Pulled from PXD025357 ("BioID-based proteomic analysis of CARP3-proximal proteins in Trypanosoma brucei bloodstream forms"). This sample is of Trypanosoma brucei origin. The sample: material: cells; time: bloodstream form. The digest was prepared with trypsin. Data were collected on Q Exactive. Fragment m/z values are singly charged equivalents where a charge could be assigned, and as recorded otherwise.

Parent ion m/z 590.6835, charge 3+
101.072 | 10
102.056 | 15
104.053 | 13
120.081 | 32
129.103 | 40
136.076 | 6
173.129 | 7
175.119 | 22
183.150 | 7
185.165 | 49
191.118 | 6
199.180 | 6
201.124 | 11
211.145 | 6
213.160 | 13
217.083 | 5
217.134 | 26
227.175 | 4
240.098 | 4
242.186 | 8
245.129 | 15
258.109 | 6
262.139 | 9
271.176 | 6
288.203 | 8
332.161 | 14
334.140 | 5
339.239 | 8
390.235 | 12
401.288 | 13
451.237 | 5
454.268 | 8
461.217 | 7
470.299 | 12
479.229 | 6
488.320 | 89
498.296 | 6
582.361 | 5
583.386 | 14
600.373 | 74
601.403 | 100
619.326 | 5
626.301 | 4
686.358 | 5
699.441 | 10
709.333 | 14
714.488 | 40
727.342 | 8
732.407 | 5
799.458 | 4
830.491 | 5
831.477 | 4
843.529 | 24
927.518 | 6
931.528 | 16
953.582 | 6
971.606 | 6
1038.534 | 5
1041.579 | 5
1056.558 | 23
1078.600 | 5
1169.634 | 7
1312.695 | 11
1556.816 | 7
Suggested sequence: LKLDISEQELLSLLR (99%)
Mods: none
Calculated mass: 1769.0299 Da
Explained intensity: 48%
From protein: DM10 domain-containing protein (Tb11.47.0006, Q387A9)
Protein's organism: Trypanosoma brucei
Fragment assignments: 601.403 is y5 | 488.320 is y4 | 714.488 is y6 | 843.529 is y7 | 1056.558 is b9 | 175.119 is y1 | 102.056 is imm(E) | 583.386 is b5 | 401.288 is y3 | 470.299 is b4 | 201.124 is IS internal | 101.072 is imm(Q) | 242.186 is b2 | 288.203 is y2 | 1169.634 is b10 | 173.129 is IS-CO internal | 258.109 is EQ internal | 953.582 is y8-H2O | 199.180 is LL-CO internal | 927.518 is b8 | 271.176 is y2-NH3 | 217.083 is SE internal | 799.458 is b7 | 240.098 is EQ-H2O internal | 227.175 is LL internal